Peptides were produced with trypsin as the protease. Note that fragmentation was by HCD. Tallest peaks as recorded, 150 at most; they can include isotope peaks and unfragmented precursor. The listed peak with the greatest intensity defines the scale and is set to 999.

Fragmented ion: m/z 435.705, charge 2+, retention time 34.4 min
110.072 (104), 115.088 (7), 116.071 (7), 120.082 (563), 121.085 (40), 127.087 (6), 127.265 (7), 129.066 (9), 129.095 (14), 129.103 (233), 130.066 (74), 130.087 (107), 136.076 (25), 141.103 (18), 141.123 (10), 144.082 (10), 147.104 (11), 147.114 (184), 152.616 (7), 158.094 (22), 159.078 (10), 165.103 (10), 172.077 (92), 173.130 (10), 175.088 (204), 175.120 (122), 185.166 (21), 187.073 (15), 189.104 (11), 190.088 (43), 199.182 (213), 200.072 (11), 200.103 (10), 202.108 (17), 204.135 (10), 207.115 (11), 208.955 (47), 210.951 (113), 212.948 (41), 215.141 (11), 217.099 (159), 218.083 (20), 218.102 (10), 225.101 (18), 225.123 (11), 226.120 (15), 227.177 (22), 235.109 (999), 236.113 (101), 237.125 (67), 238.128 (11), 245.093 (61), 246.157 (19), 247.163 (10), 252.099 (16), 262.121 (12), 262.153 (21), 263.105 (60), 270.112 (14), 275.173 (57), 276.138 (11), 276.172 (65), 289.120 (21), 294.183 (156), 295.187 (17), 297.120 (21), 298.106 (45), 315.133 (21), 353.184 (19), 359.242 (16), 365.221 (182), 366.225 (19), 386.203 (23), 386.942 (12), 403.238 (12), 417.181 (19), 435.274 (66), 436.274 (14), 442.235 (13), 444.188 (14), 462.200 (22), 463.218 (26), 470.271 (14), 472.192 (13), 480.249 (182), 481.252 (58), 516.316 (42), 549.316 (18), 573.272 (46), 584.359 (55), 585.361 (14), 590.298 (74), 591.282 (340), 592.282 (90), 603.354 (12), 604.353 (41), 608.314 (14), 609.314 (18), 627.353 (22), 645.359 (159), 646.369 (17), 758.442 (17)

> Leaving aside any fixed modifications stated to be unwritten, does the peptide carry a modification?
Yes (deamidation on N4).

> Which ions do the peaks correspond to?
ion	m/z
y1	147.114
y2	294.183
y3	365.221
y4	480.249
y5	608.314
b2	263.105
y1-H2O	129.103
y1-NH3	130.087
y2-H2O	276.172
y4-NH3	463.218
y5-NH3	591.282
b2-H2O	245.093
a2	235.109
int(N[Deamidated]A-CO)	159.078
int(N[Deamidated]A)	187.073
int(FQ)	276.138
int(QN[Deamidated]A)	315.133
int(FQN[Deamidated]A)	462.200
immonium F	120.082
immonium F+i	121.085
a2+i	236.113
y2+i	295.187
y3+i	366.225
y4+i	481.252
y5-NH3+i	592.282

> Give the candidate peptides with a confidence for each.
DFQN[Deamidated]AFK, very strong, 99%

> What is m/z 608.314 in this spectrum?
m/z 608.314 is assigned as y5, that is, the last 5 residues (QNAFK), charge 1+.